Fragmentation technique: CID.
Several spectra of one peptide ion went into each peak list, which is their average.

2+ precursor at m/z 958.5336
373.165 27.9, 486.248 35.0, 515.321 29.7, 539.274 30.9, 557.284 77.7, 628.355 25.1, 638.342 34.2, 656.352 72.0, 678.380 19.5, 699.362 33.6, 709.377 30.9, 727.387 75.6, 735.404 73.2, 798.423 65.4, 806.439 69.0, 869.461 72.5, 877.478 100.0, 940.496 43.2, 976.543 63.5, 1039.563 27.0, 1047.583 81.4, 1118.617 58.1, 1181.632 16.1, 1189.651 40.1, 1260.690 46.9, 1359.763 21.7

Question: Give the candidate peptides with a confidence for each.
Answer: TAAELAVAAAAVAAGYGIGLR, 99%

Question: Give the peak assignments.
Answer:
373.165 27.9 [b4+], 486.248 35.0 [b5+], 515.321 29.7 [y5+], 539.274 30.9 [b6-H2O+], 557.284 77.7 [b6+], 628.355 25.1 [a7+], 638.342 34.2 [b7-H2O+], 656.352 72.0 [b7+], 678.380 19.5 [y6+], 699.362 33.6 [?], 709.377 30.9 [b8-H2O+], 727.387 75.6 [b8+], 735.404 73.2 [y7+], 798.423 65.4 [b9+], 806.439 69.0 [y8+], 869.461 72.5 [b10+], 877.478 100.0 [y9+], 940.496 43.2 [b11+], 976.543 63.5 [y10+], 1039.563 27.0 [b12+], 1047.583 81.4 [y11+], 1118.617 58.1 [y12+], 1181.632 16.1 [b14+], 1189.651 40.1 [y13+], 1260.690 46.9 [y14+], 1359.763 21.7 [y15+]

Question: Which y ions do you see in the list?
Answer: y5, y6, y7, y8, y9, y10, y11, y12, y13, y14 and y15.

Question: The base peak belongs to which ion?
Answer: That peak, m/z 877.478, is y9+: the last 9 residues (AAGYGIGLR), charge 1+.

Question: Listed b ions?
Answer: b4, b5, b6, b7, b8, b9, b10, b11, b12 and b14.